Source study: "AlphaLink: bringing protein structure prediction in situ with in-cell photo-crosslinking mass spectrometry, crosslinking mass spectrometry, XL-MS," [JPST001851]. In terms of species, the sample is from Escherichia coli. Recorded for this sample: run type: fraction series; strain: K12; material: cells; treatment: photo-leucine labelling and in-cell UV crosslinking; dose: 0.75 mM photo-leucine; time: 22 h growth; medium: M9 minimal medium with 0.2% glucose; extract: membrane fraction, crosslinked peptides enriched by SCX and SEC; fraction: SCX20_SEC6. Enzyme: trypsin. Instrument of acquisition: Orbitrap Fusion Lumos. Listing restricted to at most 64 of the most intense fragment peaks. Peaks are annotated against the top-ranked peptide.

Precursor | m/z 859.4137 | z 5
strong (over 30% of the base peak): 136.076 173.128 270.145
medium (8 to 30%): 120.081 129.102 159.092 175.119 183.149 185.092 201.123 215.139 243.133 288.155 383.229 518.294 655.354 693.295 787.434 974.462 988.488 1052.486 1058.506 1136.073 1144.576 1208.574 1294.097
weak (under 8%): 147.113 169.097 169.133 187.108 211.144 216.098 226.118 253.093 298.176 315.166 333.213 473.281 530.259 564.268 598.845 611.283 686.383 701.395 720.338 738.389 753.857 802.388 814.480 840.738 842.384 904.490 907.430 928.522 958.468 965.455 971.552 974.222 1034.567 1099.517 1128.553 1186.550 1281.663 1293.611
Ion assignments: y(1) +K = 147.113, y(3) +SV = 333.213, y(5) +GQ = 518.294, y(6) +H = 655.354, y(7) +M[+15.9949] = 802.388, y(8) +Y = 965.455, y(9) +S = 1052.486, y(11) +GV = 1208.574, b(2) +SI = 201.123, b(3) +S = 288.155, y(1)-H2O = 129.102, y(7)-CH4SO = 738.389, y(9)-CH4SO = 988.488, y(11)-CH4SO = 1144.576, b(3)-H2O = 270.145, b(4)-H2O = 383.229, a(2) = 173.128, internal-SV-H2O = 169.097, internal-IP-CO = 183.149, internal-SV = 187.108, internal-IP = 211.144, internal-QS = 216.098, internal-SIP = 298.176, internal-KDA = 315.166, Imm-F = 120.081, Imm-Y = 136.076, Imm-W = 159.092
Ranking: {"SISIPDQDRFWLSAGTTYAFNKDASVDVGVSYM[+15.9949]HGQSVK": "90%"}
Mods: oxidation on M33
Mass error: -3.8 ppm
Intensity explained: 62%
Bond coverage: 10 of 38
Organism: Escherichia coli
Stretches of unproven order: S1-I2, I4-V28, G29-V30, G35-Q36, S37-V38